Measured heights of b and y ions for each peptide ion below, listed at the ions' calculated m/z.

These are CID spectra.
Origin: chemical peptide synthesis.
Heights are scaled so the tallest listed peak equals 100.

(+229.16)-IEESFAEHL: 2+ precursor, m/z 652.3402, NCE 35
586.793: 100 <b8++>
1035.520: 72 <b7>
906.477: 18 <b6>
269.161: 13 <y2>
835.440: 10 <b5>
601.339: 6 <b3>
688.371: 4 <b4>
472.297: 3 <b2>
703.341: 3 <y6>
343.254: 2 <b1>
398.203: 2 <y3>
469.241: 2 <y4>
832.384: 2 <y7>
961.426: 2 <y8>
616.309: 1 <y5>

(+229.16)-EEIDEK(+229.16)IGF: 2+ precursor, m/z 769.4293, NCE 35
716.366: 100 <b4>
601.837: 79 <b6++>
686.890: 78 <b8++>
658.379: 75 <b7++>
822.492: 75 <y5>
488.255: 28 <b2>
693.450: 24 <y4>
1050.603: 24 <y7>
845.409: 21 <b5>
937.519: 20 <y6>
1179.646: 18 <y8>
601.339: 15 <b3>
359.213: 14 <b1>
590.327: 2 <y8++>

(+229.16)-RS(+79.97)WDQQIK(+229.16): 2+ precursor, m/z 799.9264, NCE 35
745.477: 100 <y4>
854.376: 74 <b4>
376.276: 42 <y1>
612.292: 21 <b7++>
386.271: 14 <b1>
1223.577: 14 <b7>
1046.583: 10 <y6>
489.360: 9 <y2>
617.418: 7 <y3>
860.504: 7 <y5>
982.435: 7 <b5>
555.750: 6 <b6++>
607.294: 5 <y7++>
739.349: 5 <b3>
1213.582: 5 <y7>
491.721: 4 <b5++>
1110.493: 3 <b6>

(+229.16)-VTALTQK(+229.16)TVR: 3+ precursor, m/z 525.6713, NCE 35
700.948: 100 <b9++>
623.888: 71 <y9++>
651.413: 69 <b8++>
600.889: 37 <b7++>
614.407: 30 <b4>
501.323: 24 <b3>
175.119: 21 <y1>
715.455: 16 <b5>
329.239: 14 <b1>
573.364: 11 <y8++>
481.303: 9 <y6++>
537.845: 9 <y7++>
430.286: 8 <b2>
375.235: 5 <y3>
430.779: 5 <y5++>
366.750: 4 <y4++>
843.514: 4 <b6>
274.187: 3 <y2>
732.493: 3 <y4>
860.552: 3 <y5>
961.599: 3 <y6>
1074.683: 3 <y7>
188.121: 2 <y3++>
1246.768: 2 <y9>

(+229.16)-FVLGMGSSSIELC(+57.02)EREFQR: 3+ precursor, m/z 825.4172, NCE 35
999.972: 100 <y17++>
1049.506: 98 <y18++>
1150.566: 73 <b18++>
569.277: 71 <y8++>
943.430: 71 <y16++>
777.453: 54 <b5>
476.307: 41 <b2>
1013.003: 41 <b16++>
377.239: 34 <b1>
589.391: 34 <b3>
646.413: 34 <b4>
368.198: 29 <y5++>
450.246: 20 <y3>
579.289: 20 <y4>
849.399: 20 <y14++>
1008.539: 20 <b8>
1095.571: 20 <b9>
1337.697: 20 <b11>
948.481: 17 <b15++>
735.390: 15 <y5>
834.474: 15 <b6>
921.507: 15 <b7>
1086.537: 12 <b17++>
690.340: 10 <y10++>
914.919: 10 <y15++>
1137.547: 10 <y8>
432.720: 7 <y6++>
864.432: 7 <y6>
1208.655: 7 <b10>
512.735: 5 <y7++>
633.798: 5 <y9++>
733.856: 5 <y11++>
1024.463: 5 <y7>
1450.781: 5 <b12>
1739.855: 5 <b14>
303.178: 2 <y2>

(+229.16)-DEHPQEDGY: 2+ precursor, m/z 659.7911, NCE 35
611.299: 100 <b3>
540.743: 79 <b7++>
708.351: 59 <b4>
569.254: 44 <b8++>
483.172: 33 <y4>
418.709: 18 <b5++>
345.197: 14 <b1>
474.240: 11 <b2>
836.410: 11 <b5>
974.385: 4 <y8>
239.103: 2 <y2>
423.175: 2 <y7++>
487.696: 2 <y8++>
845.342: 2 <y7>
965.453: 1 <b6>

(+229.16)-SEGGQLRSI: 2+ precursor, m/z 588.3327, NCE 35
479.269: 100 <b7++>
730.421: 72 <y7>
688.346: 64 <b5>
446.245: 48 <b2>
801.430: 44 <b6>
522.785: 40 <b8++>
488.319: 32 <y4>
859.463: 20 <y8>
317.202: 12 <b1>
503.266: 12 <b3>
560.288: 12 <b4>
219.134: 4 <y2>
375.235: 4 <y3>
673.399: 4 <y6>

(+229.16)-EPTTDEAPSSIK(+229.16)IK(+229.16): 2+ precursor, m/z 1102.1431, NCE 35
923.040: 100 <y13++>
773.388: 72 <b5>
1230.819: 68 <y7>
1430.898: 49 <y9>
902.430: 37 <b6>
973.468: 36 <b7>
1301.856: 33 <y8>
857.967: 29 <b12++>
1845.073: 26 <y13>
846.618: 25 <y3>
715.953: 20 <y9++>
914.509: 20 <b13++>
359.213: 18 <b1>
376.276: 9 <y1>
615.913: 9 <y7++>
651.431: 9 <y8++>
959.702: 9 <y4>
1070.520: 8 <b8>
1828.010: 8 <b13>
1046.734: 7 <y5>
1545.925: 7 <y10>
1714.926: 7 <b12>
489.360: 6 <y2>
1357.668: 6 <b11>
1133.766: 5 <y6>
557.313: 4 <b3>
874.514: 4 <y12++>
658.361: 3 <b4>
823.990: 3 <y11++>
1244.584: 3 <b10>
1646.973: 3 <y11>
1157.552: 2 <b9>
456.266: 1 <b2>
1748.021: 1 <y12>

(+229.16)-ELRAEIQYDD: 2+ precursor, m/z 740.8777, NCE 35
674.359: 100 <b9++>
535.314: 17 <b7++>
616.845: 10 <b8++>
414.742: 6 <b5++>
1069.620: 6 <b7>
828.478: 4 <b5>
941.562: 4 <b6>
1122.543: 4 <y9>
359.213: 3 <b1>
471.285: 2 <b6++>
628.398: 2 <b3>
412.135: 1 <y3>
472.297: 1 <b2>
653.278: 1 <y5>
699.435: 1 <b4>
1009.458: 1 <y8>
1232.684: 1 <b8>

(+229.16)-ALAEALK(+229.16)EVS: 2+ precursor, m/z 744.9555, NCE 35
692.434: 100 <b9++>
642.900: 85 <b8++>
614.371: 38 <b4>
578.379: 29 <b7++>
414.291: 13 <b2>
1075.620: 13 <y8>
875.540: 12 <y6>
691.419: 11 <y4>
301.207: 10 <b1>
485.328: 10 <b3>
685.408: 9 <b5>
1004.583: 8 <y7>
1188.704: 8 <y9>
804.503: 7 <y5>
798.492: 6 <b6>